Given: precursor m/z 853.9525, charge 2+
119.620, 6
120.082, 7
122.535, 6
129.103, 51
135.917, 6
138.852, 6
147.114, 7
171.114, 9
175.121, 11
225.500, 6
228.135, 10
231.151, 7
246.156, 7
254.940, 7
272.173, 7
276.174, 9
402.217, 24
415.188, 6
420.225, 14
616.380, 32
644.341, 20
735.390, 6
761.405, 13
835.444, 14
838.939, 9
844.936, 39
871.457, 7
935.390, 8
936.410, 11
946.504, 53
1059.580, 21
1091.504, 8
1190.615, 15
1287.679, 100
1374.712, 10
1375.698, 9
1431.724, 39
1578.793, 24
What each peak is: {"175.121": "y1 +R", "246.156": "y2 +A", "616.380": "y6", "946.504": "y9 +TND", "1059.580": "y10 +I", "1190.615": "y11 +M", "1287.679": "y12 +P", "644.341": "y12^2", "1374.712": "y13 +S", "1431.724": "y14 +G", "1578.793": "y15 +F", "276.174": "b2 +KF", "420.225": "b4 +GS", "761.405": "b7 +PMI", "1091.504": "b10 +TND", "402.217": "b4-H2O", "844.936": "precursor-H2O^2", "120.082": "F immonium"}
Peptide call: KFGSPMITNDGVTIAR, high
Monoisotopic mass: 1705.8821 Da | Precursor mass error: +4.9 ppm | Bonds covered: 10 of 15 | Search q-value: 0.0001 | Observed mass: 1705.890 Da

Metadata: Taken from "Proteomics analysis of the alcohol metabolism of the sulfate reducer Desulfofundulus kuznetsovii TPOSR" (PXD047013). Material from Desulfofundulus sp. TPOSR was analysed. Enzymatic digestion was performed using trypsin. Recorded with HCD fragmentation (instrument: Orbitrap Exploris 480).